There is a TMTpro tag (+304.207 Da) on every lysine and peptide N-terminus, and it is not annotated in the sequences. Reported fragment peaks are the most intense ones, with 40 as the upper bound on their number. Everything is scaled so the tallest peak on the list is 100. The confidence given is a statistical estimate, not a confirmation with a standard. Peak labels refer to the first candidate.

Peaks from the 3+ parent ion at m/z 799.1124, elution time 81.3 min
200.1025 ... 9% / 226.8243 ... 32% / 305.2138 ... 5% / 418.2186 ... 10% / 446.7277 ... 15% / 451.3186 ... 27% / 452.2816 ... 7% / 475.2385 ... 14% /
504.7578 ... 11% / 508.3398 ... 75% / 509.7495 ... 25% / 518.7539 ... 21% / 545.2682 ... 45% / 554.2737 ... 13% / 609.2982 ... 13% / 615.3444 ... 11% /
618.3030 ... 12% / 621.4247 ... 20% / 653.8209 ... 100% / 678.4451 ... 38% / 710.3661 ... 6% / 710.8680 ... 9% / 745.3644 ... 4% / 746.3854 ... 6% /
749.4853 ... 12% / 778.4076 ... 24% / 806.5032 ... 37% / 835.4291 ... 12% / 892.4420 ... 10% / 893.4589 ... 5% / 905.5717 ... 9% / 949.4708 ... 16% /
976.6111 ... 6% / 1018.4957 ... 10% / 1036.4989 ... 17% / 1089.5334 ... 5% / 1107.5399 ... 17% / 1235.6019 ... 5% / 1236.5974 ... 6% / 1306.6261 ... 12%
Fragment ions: 451.3186 (y1); 508.3398 (y2); 621.4247 (y3); 678.4451 (y4); 749.4853 (y5); 806.5032 (y6); 905.5717 (y7); 976.6111 (y8); 452.2816 (b1); 615.3444 (b2); 778.4076 (b3); 835.4291 (b4); 892.4420 (b5); 949.4708 (b6); 1036.4989 (b7); 1107.5399 (b8); 1235.6019 (b9); 1306.6261 (b10); 1018.4957 (b7-H2O); 1089.5334 (b8-H2O); 200.1025 (AQ internal); 305.2138 (intact tag); 1236.5974 (b9 isotope)
Leading candidate: FYYGGGSAQALAVGAGLGK
Chance of being right: 0.99
Alternatives: none found
Modified residues: only the fixed ones; Elemental formula: C98[13C]14H173N23[15N]4O30; Error: -1.6 ppm; Cleavages seen: 18 of 18; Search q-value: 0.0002; Source protein: Putative signal peptide protein (Bd2809, Q6MJG8); Residues: 140-158; Organism: Bdellovibrio bacteriovorus; Order not fixed by the main ion series: none

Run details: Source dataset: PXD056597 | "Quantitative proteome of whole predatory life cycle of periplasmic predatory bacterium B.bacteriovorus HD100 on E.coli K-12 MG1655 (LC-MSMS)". Taxon: Bdellovibrio bacteriovorus HD100. Digest: trypsin. The instrument in this experiment was Orbitrap Fusion Lumos.